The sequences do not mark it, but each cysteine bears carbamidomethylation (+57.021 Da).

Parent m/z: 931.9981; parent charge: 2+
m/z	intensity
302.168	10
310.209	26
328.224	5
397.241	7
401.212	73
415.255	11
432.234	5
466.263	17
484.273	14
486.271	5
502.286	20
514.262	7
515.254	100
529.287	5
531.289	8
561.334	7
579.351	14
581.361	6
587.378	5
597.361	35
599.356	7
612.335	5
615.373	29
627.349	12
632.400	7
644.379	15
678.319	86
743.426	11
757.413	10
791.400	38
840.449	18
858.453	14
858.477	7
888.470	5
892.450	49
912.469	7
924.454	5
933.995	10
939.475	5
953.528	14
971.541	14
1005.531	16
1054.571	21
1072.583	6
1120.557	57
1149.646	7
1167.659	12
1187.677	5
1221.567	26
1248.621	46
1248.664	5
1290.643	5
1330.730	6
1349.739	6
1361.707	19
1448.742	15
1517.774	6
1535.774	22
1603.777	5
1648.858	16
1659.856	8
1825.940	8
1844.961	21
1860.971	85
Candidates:
1. ITISSLQDLTLYNPER: 0.99
Formula: C82H135N21O28 | Calculated monoisotopic mass: 1861.9785 Da | Precursor mass error: +1.7 ppm | Matched intensity: 70% | Bond coverage: 12 of 15 | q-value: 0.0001 | Protein match: Insulin-like growth factor 2 mRNA-binding protein 1 (IGF2BP1, Q9NZI8) | Protein's organism: Homo sapiens
Annotated peaks:
y4	515.254
y5	678.319
y3	401.212
y9	1120.557
y7	892.450
y10	1248.621
y6	791.400
b6-H2O	597.361
b6	615.373
b3-H2O	310.209
y13	1535.774
b10-H2O	1054.571
b5	502.286
y11	1361.707
b8-H2O	840.449
y8	1005.531
y14	1648.858
y12	1448.742
b8	858.453
b9	971.541
b9-H2O	953.528
b5-H2O	484.273
b11-H2O	1167.659
b7	743.426
b4	415.255
int(TIS)	302.168
b4-H2O	397.241
b10	1072.583
y13-H2O	1517.774
b12-H2O	1330.730
b3	328.224
a6	587.378

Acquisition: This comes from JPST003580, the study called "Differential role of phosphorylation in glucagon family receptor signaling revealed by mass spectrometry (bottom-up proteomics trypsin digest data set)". Taxonomy: Homo sapiens. Sample details: strain: FreeStyle 293-F; material: cells; treatment: vehicle (DMSO); time: 10 min. The digesting enzyme was trypsin.